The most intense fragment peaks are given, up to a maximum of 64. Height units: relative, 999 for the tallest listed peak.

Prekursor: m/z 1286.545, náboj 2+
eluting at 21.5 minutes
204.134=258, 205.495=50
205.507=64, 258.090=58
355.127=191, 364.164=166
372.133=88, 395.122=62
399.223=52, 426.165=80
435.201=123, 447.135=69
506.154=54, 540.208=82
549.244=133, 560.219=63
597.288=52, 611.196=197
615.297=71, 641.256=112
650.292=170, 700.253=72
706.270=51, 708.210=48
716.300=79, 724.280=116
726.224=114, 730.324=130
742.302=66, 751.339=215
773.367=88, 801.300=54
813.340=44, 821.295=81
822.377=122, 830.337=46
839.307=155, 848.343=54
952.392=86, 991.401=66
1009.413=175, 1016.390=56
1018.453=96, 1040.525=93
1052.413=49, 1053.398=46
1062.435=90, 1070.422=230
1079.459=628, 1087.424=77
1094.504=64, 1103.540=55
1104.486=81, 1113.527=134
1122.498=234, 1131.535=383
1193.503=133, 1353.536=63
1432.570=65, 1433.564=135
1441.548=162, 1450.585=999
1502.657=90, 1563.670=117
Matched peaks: 204.134 (y2), 364.164 (y3), 435.201 (y4), 549.244 (y5), 650.292 (y6), 751.339 (y7), 822.377 (y8), 1079.459 (y10), 1193.503 (y11), 1353.536 (y12), 1450.585 (y13), 1563.670 (y14), 1087.424 (y19++), 399.223 (b4), 615.297 (b6), 730.324 (b7), 1009.413 (b9), 1122.498 (b10), 1062.435 (y10-NH3), 1432.570 (y13-H2O), 1433.564 (y13-NH3), 597.288 (b6-H2O), 991.401 (b9-H2O), 1104.486 (b10-H2O), 1094.504 (a10), 258.090 (int PC[Carbamidomethyl]), 372.133 (int PC[Carbamidomethyl]N), 395.122 (int DC[Trioxidation]K), 447.135 (int DSED), 700.253 (int PC[Carbamidomethyl]NPC[Carbamidomethyl]A)
Ranking: {"GLLDSEDC[Trioxidation]KLPC[Carbamidomethyl]NPC[Carbamidomethyl]ATTNAC[Carbamidomethyl]GK": 0.80}

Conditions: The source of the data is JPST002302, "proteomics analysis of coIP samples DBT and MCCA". Sample origin: Mus musculus. Conditions of this sample: treatment: anti-MCCA antibody pull-down. Digestion was done with trypsin. Run on Q Exactive, fragmented with HCD.